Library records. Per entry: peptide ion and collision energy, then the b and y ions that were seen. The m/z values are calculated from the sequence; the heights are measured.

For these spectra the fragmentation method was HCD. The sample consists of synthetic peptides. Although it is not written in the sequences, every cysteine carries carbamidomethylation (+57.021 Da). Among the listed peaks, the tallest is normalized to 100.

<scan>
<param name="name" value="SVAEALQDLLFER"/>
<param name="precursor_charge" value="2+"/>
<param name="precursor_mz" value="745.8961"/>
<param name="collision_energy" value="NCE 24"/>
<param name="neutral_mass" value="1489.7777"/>
<peaks>
<pt MZ="175.12" ab="24" ion="y1+"/>
<pt MZ="187.11" ab="53" ion="b2+"/>
<pt MZ="258.14" ab="37" ion="b3+"/>
<pt MZ="304.16" ab="33" ion="y2+"/>
<pt MZ="387.19" ab="33" ion="b4+"/>
<pt MZ="451.23" ab="88" ion="y3+"/>
<pt MZ="458.22" ab="40" ion="b5+"/>
<pt MZ="517.29" ab="6" ion="y8++"/>
<pt MZ="564.31" ab="53" ion="y4+"/>
<pt MZ="571.31" ab="34" ion="b6+"/>
<pt MZ="617.33" ab="8" ion="y10++"/>
<pt MZ="652.85" ab="42" ion="y11++"/>
<pt MZ="677.40" ab="49" ion="y5+"/>
<pt MZ="699.37" ab="18" ion="b7+"/>
<pt MZ="792.43" ab="93" ion="y6+"/>
<pt MZ="814.39" ab="14" ion="b8+"/>
<pt MZ="920.48" ab="100" ion="y7+"/>
<pt MZ="927.48" ab="14" ion="b9+"/>
<pt MZ="1033.57" ab="79" ion="y8+"/>
<pt MZ="1040.56" ab="10" ion="b10+"/>
<pt MZ="1104.60" ab="60" ion="y9+"/>
<pt MZ="1233.65" ab="31" ion="y10+"/>
<pt MZ="1304.68" ab="43" ion="y11+"/>
</peaks>
</scan>

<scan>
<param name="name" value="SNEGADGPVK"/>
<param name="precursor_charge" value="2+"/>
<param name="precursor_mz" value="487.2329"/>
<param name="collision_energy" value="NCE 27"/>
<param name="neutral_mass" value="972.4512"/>
<peaks>
<pt MZ="147.11" ab="33" ion="y1+"/>
<pt MZ="202.08" ab="65" ion="b2+"/>
<pt MZ="331.12" ab="19" ion="b3+"/>
<pt MZ="343.23" ab="5" ion="y3+"/>
<pt MZ="400.26" ab="35" ion="y4+"/>
<pt MZ="515.28" ab="37" ion="y5+"/>
<pt MZ="586.32" ab="29" ion="y6+"/>
<pt MZ="643.34" ab="100" ion="y7+"/>
<pt MZ="772.38" ab="80" ion="y8+"/>
</peaks>
</scan>

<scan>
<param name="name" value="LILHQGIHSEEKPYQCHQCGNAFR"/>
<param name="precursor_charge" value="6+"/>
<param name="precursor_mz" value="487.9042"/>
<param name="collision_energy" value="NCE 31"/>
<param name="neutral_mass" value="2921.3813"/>
<peaks>
<pt MZ="175.12" ab="69" ion="y1+"/>
<pt MZ="197.12" ab="10" ion="y3++"/>
<pt MZ="227.18" ab="65" ion="b2+"/>
<pt MZ="239.16" ab="7" ion="b4++"/>
<pt MZ="322.19" ab="100" ion="y2+"/>
<pt MZ="362.66" ab="7" ion="y6++"/>
<pt MZ="393.22" ab="83" ion="y3+"/>
<pt MZ="426.69" ab="24" ion="y7++"/>
<pt MZ="477.32" ab="3" ion="b4+"/>
<pt MZ="495.22" ab="20" ion="y8++"/>
<pt MZ="507.27" ab="41" ion="y4+"/>
<pt MZ="513.22" ab="38" ion="y12+++"/>
<pt MZ="564.29" ab="93" ion="y5+"/>
<pt MZ="575.24" ab="20" ion="y9++"/>
<pt MZ="598.93" ab="10" ion="y14+++"/>
<pt MZ="639.27" ab="16" ion="y10++"/>
<pt MZ="662.40" ab="12" ion="b6+"/>
<pt MZ="670.96" ab="36" ion="y16+++"/>
<pt MZ="716.64" ab="16" ion="y17+++"/>
<pt MZ="720.80" ab="19" ion="y11++"/>
<pt MZ="724.32" ab="74" ion="y6+"/>
<pt MZ="769.32" ab="88" ion="y12++"/>
<pt MZ="773.34" ab="13" ion="y19+++"/>
<pt MZ="816.03" ab="9" ion="y20+++"/>
<pt MZ="833.37" ab="9" ion="y13++"/>
<pt MZ="852.38" ab="19" ion="y7+"/>
<pt MZ="897.89" ab="8" ion="y14++"/>
<pt MZ="989.44" ab="7" ion="y8+"/>
<pt MZ="1005.93" ab="5" ion="y16++"/>
<pt MZ="1149.47" ab="5" ion="y9+"/>
</peaks>
</scan>

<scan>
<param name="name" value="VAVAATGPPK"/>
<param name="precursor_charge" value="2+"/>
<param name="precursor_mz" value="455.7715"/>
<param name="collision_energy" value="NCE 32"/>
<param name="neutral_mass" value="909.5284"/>
<peaks>
<pt MZ="147.11" ab="3" ion="y1+"/>
<pt MZ="171.11" ab="80" ion="b2+"/>
<pt MZ="244.17" ab="7" ion="y2+"/>
<pt MZ="270.18" ab="14" ion="b3+"/>
<pt MZ="341.22" ab="44" ion="y3+"/>
<pt MZ="370.72" ab="3" ion="y8++"/>
<pt MZ="398.24" ab="27" ion="y4+"/>
<pt MZ="499.29" ab="24" ion="y5+"/>
<pt MZ="570.32" ab="46" ion="y6+"/>
<pt MZ="641.36" ab="100" ion="y7+"/>
<pt MZ="740.43" ab="74" ion="y8+"/>
<pt MZ="811.47" ab="38" ion="y9+"/>
</peaks>
</scan>

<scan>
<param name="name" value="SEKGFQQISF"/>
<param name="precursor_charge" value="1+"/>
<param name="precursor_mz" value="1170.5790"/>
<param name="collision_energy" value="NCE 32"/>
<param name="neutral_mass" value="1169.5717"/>
<peaks>
<pt MZ="217.08" ab="8" ion="b2+"/>
<pt MZ="253.12" ab="11" ion="y2+"/>
<pt MZ="345.18" ab="15" ion="b3+"/>
<pt MZ="402.20" ab="43" ion="b4+"/>
<pt MZ="494.26" ab="7" ion="y4+"/>
<pt MZ="549.27" ab="62" ion="b5+"/>
<pt MZ="622.32" ab="9" ion="y5+"/>
<pt MZ="677.33" ab="90" ion="b6+"/>
<pt MZ="805.38" ab="92" ion="b7+"/>
<pt MZ="918.47" ab="100" ion="b8+"/>
<pt MZ="954.50" ab="53" ion="y8+"/>
<pt MZ="1005.50" ab="25" ion="b9+"/>
</peaks>
</scan>

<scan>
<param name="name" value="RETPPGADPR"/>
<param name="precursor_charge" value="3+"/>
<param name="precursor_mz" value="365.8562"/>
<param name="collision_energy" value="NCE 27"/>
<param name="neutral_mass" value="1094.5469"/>
<peaks>
<pt MZ="175.12" ab="7" ion="y1+"/>
<pt MZ="194.10" ab="1" ion="y3++"/>
<pt MZ="242.63" ab="4" ion="b4++"/>
<pt MZ="272.17" ab="100" ion="y2+"/>
<pt MZ="286.15" ab="4" ion="b2+"/>
<pt MZ="306.66" ab="1" ion="y6++"/>
<pt MZ="355.19" ab="1" ion="y7++"/>
<pt MZ="387.20" ab="74" ion="y3+"/>
<pt MZ="458.24" ab="1" ion="y4+"/>
<pt MZ="484.25" ab="2" ion="b4+"/>
<pt MZ="515.26" ab="13" ion="y5+"/>
<pt MZ="612.31" ab="17" ion="y6+"/>
<pt MZ="638.33" ab="9" ion="b6+"/>
<pt MZ="709.36" ab="2" ion="y7+"/>
</peaks>
</scan>

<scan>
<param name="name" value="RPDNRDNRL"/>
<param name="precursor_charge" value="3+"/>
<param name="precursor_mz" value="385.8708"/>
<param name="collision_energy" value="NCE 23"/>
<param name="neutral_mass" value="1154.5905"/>
<peaks>
<pt MZ="254.16" ab="43" ion="b2+"/>
<pt MZ="320.17" ab="2" ion="b5++"/>
<pt MZ="369.19" ab="44" ion="b3+"/>
<pt MZ="377.68" ab="14" ion="b6++"/>
<pt MZ="394.21" ab="100" ion="y6++"/>
<pt MZ="402.25" ab="11" ion="y3+"/>
<pt MZ="451.73" ab="65" ion="y7++"/>
<pt MZ="500.25" ab="10" ion="y8++"/>
</peaks>
</scan>

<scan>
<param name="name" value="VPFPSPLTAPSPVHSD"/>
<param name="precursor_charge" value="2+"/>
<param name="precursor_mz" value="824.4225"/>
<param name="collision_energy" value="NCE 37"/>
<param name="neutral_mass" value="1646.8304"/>
<peaks>
<pt MZ="197.13" ab="100" ion="b2+"/>
<pt MZ="221.08" ab="4" ion="y2+"/>
<pt MZ="344.20" ab="22" ion="b3+"/>
<pt MZ="358.14" ab="99" ion="y3+"/>
<pt MZ="441.25" ab="7" ion="b4+"/>
<pt MZ="457.20" ab="4" ion="y4+"/>
<pt MZ="528.28" ab="7" ion="b5+"/>
<pt MZ="554.26" ab="61" ion="y5+"/>
<pt MZ="560.79" ab="13" ion="y11++"/>
<pt MZ="604.30" ab="1" ion="y12++"/>
<pt MZ="625.33" ab="2" ion="b6+"/>
<pt MZ="641.29" ab="11" ion="y6+"/>
<pt MZ="652.83" ab="5" ion="y13++"/>
<pt MZ="714.39" ab="5" ion="b14++"/>
<pt MZ="726.36" ab="3" ion="y14++"/>
<pt MZ="738.34" ab="92" ion="y7+"/>
<pt MZ="809.38" ab="34" ion="y8+"/>
<pt MZ="839.47" ab="3" ion="b8+"/>
<pt MZ="910.43" ab="36" ion="y9+"/>
<pt MZ="1023.51" ab="9" ion="y10+"/>
<pt MZ="1094.59" ab="11" ion="b11+"/>
<pt MZ="1120.56" ab="40" ion="y11+"/>
<pt MZ="1191.64" ab="3" ion="b12+"/>
<pt MZ="1207.60" ab="13" ion="y12+"/>
<pt MZ="1290.71" ab="6" ion="b13+"/>
<pt MZ="1304.65" ab="41" ion="y13+"/>
<pt MZ="1451.72" ab="9" ion="y14+"/>
</peaks>
</scan>

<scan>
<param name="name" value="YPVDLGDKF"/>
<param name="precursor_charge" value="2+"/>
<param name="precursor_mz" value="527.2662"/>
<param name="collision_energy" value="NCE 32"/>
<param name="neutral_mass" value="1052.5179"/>
<peaks>
<pt MZ="166.09" ab="25" ion="y1+"/>
<pt MZ="261.12" ab="30" ion="b2+"/>
<pt MZ="294.18" ab="21" ion="y2+"/>
<pt MZ="360.19" ab="6" ion="b3+"/>
<pt MZ="409.21" ab="6" ion="y3+"/>
<pt MZ="445.73" ab="100" ion="y8++"/>
<pt MZ="466.23" ab="19" ion="y4+"/>
<pt MZ="475.22" ab="11" ion="b4+"/>
<pt MZ="579.31" ab="31" ion="y5+"/>
<pt MZ="588.30" ab="5" ion="b5+"/>
<pt MZ="645.32" ab="3" ion="b6+"/>
<pt MZ="694.34" ab="66" ion="y6+"/>
<pt MZ="760.35" ab="16" ion="b7+"/>
<pt MZ="793.41" ab="55" ion="y7+"/>
<pt MZ="888.45" ab="4" ion="b8+"/>
<pt MZ="890.46" ab="50" ion="y8+"/>
</peaks>
</scan>

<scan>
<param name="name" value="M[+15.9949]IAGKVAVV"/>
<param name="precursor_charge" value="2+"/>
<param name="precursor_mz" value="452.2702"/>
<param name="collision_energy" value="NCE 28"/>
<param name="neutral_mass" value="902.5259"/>
<peaks>
<pt MZ="118.09" ab="30" ion="y1+"/>
<pt MZ="217.15" ab="27" ion="y2+"/>
<pt MZ="261.13" ab="37" ion="b2+"/>
<pt MZ="288.19" ab="2" ion="y3+"/>
<pt MZ="332.16" ab="27" ion="b3+"/>
<pt MZ="344.20" ab="9" ion="b7++"/>
<pt MZ="387.26" ab="3" ion="y4+"/>
<pt MZ="389.19" ab="2" ion="b4+"/>
<pt MZ="393.73" ab="6" ion="b8++"/>
<pt MZ="515.36" ab="3" ion="y5+"/>
<pt MZ="517.28" ab="5" ion="b5+"/>
<pt MZ="572.38" ab="38" ion="y6+"/>
<pt MZ="616.35" ab="9" ion="b6+"/>
<pt MZ="643.41" ab="100" ion="y7+"/>
<pt MZ="687.39" ab="38" ion="b7+"/>
<pt MZ="756.50" ab="10" ion="y8+"/>
<pt MZ="786.45" ab="13" ion="b8+"/>
</peaks>
</scan>

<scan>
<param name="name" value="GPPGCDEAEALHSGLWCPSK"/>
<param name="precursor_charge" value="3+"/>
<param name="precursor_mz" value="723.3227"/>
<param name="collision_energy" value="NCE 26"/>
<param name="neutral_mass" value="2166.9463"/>
<peaks>
<pt MZ="147.11" ab="1" ion="y1+"/>
<pt MZ="155.08" ab="20" ion="b2+"/>
<pt MZ="309.16" ab="1" ion="b4+"/>
<pt MZ="331.20" ab="7" ion="y3+"/>
<pt MZ="469.19" ab="1" ion="b5+"/>
<pt MZ="491.23" ab="3" ion="y4+"/>
<pt MZ="536.26" ab="3" ion="y9++"/>
<pt MZ="584.21" ab="1" ion="b6+"/>
<pt MZ="617.76" ab="2" ion="b12++"/>
<pt MZ="628.32" ab="1" ion="y11++"/>
<pt MZ="661.28" ab="2" ion="b13++"/>
<pt MZ="677.31" ab="2" ion="y5+"/>
<pt MZ="728.36" ab="2" ion="y13++"/>
<pt MZ="790.39" ab="1" ion="y6+"/>
<pt MZ="792.88" ab="2" ion="y14++"/>
<pt MZ="847.41" ab="3" ion="y7+"/>
<pt MZ="850.39" ab="4" ion="y15++"/>
<pt MZ="919.39" ab="1" ion="b17++"/>
<pt MZ="930.41" ab="4" ion="y16++"/>
<pt MZ="934.45" ab="8" ion="y8+"/>
<pt MZ="958.92" ab="14" ion="y17++"/>
<pt MZ="1007.44" ab="100" ion="y18++"/>
<pt MZ="1071.50" ab="3" ion="y9+"/>
<pt MZ="1097.46" ab="1" ion="b11+"/>
<pt MZ="1184.59" ab="1" ion="y10+"/>
<pt MZ="1384.67" ab="1" ion="y12+"/>
</peaks>
</scan>

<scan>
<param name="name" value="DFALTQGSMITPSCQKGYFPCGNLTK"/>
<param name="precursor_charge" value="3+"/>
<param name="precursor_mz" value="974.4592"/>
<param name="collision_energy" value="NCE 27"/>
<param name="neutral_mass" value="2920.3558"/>
<peaks>
<pt MZ="147.11" ab="8" ion="y1+"/>
<pt MZ="263.10" ab="52" ion="b2+"/>
<pt MZ="334.14" ab="100" ion="b3+"/>
<pt MZ="361.24" ab="5" ion="y3+"/>
<pt MZ="447.22" ab="11" ion="b4+"/>
<pt MZ="532.31" ab="5" ion="y5+"/>
<pt MZ="548.27" ab="11" ion="b5+"/>
<pt MZ="789.39" ab="38" ion="y7+"/>
<pt MZ="820.38" ab="5" ion="b8+"/>
<pt MZ="878.91" ab="42" ion="y15++"/>
<pt MZ="929.43" ab="30" ion="y16++"/>
<pt MZ="936.46" ab="16" ion="y8+"/>
<pt MZ="985.98" ab="9" ion="y17++"/>
<pt MZ="1051.50" ab="14" ion="y18++"/>
<pt MZ="1064.51" ab="4" ion="b10+"/>
<pt MZ="1095.01" ab="6" ion="y19++"/>
<pt MZ="1115.52" ab="7" ion="b20++"/>
<pt MZ="1123.52" ab="33" ion="y20++"/>
<pt MZ="1156.55" ab="21" ion="y10+"/>
<pt MZ="1187.55" ab="13" ion="y21++"/>
<pt MZ="1238.08" ab="16" ion="y22++"/>
<pt MZ="1284.64" ab="6" ion="y11+"/>
<pt MZ="1756.81" ab="10" ion="y15+"/>
</peaks>
</scan>

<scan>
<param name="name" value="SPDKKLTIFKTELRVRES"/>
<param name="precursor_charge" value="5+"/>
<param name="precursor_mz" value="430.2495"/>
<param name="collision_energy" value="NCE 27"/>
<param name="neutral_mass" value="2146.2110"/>
<peaks>
<pt MZ="106.05" ab="2" ion="y1+"/>
<pt MZ="185.09" ab="7" ion="b2+"/>
<pt MZ="278.66" ab="2" ion="b5++"/>
<pt MZ="300.12" ab="20" ion="b3+"/>
<pt MZ="323.69" ab="1" ion="y5++"/>
<pt MZ="330.52" ab="4" ion="y8+++"/>
<pt MZ="335.20" ab="4" ion="b6++"/>
<pt MZ="344.20" ab="1" ion="b9+++"/>
<pt MZ="373.22" ab="2" ion="y9+++"/>
<pt MZ="380.23" ab="29" ion="y6++"/>
<pt MZ="385.72" ab="1" ion="b7++"/>
<pt MZ="386.90" ab="1" ion="b10+++"/>
<pt MZ="391.19" ab="1" ion="y3+"/>
<pt MZ="420.58" ab="1" ion="b11+++"/>
<pt MZ="422.24" ab="10" ion="y10+++"/>
<pt MZ="428.21" ab="1" ion="b4+"/>
<pt MZ="442.27" ab="4" ion="b8++"/>
<pt MZ="444.75" ab="12" ion="y7++"/>
<pt MZ="459.93" ab="7" ion="y11+++"/>
<pt MZ="463.60" ab="1" ion="b12+++"/>
<pt MZ="490.26" ab="1" ion="y4+"/>
<pt MZ="493.62" ab="15" ion="y12+++"/>
<pt MZ="495.27" ab="46" ion="y8++"/>
<pt MZ="501.29" ab="1" ion="b13+++"/>
<pt MZ="515.80" ab="100" ion="b9++"/>
<pt MZ="531.31" ab="10" ion="y13+++"/>
<pt MZ="556.31" ab="2" ion="b5+"/>
<pt MZ="559.32" ab="17" ion="y9++"/>
<pt MZ="574.01" ab="7" ion="y14+++"/>
<pt MZ="579.85" ab="2" ion="b10++"/>
<pt MZ="586.35" ab="1" ion="b15+++"/>
<pt MZ="616.71" ab="5" ion="y15+++"/>
<pt MZ="630.37" ab="1" ion="b11++"/>
<pt MZ="632.85" ab="20" ion="y10++"/>
<pt MZ="655.05" ab="5" ion="y16+++"/>
<pt MZ="669.39" ab="1" ion="b6+"/>
<pt MZ="689.40" ab="4" ion="y11++"/>
<pt MZ="739.92" ab="3" ion="y12++"/>
<pt MZ="770.44" ab="1" ion="b7+"/>
<pt MZ="796.46" ab="2" ion="y13++"/>
<pt MZ="860.51" ab="1" ion="y14++"/>
<pt MZ="1030.59" ab="1" ion="b9+"/>
<pt MZ="1030.60" ab="1" ion="y17++"/>
</peaks>
</scan>

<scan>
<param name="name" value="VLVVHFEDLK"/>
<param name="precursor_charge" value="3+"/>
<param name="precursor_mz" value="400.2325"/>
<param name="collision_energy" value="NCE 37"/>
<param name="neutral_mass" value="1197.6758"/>
<peaks>
<pt MZ="147.11" ab="84" ion="y1+"/>
<pt MZ="213.16" ab="39" ion="b2+"/>
<pt MZ="260.20" ab="100" ion="y2+"/>
<pt MZ="312.23" ab="2" ion="b3+"/>
<pt MZ="375.22" ab="11" ion="y3+"/>
<pt MZ="394.70" ab="17" ion="y6++"/>
<pt MZ="444.23" ab="2" ion="y7++"/>
<pt MZ="504.27" ab="18" ion="y4+"/>
<pt MZ="651.33" ab="36" ion="y5+"/>
<pt MZ="788.39" ab="23" ion="y6+"/>
<pt MZ="887.46" ab="8" ion="y7+"/>
</peaks>
</scan>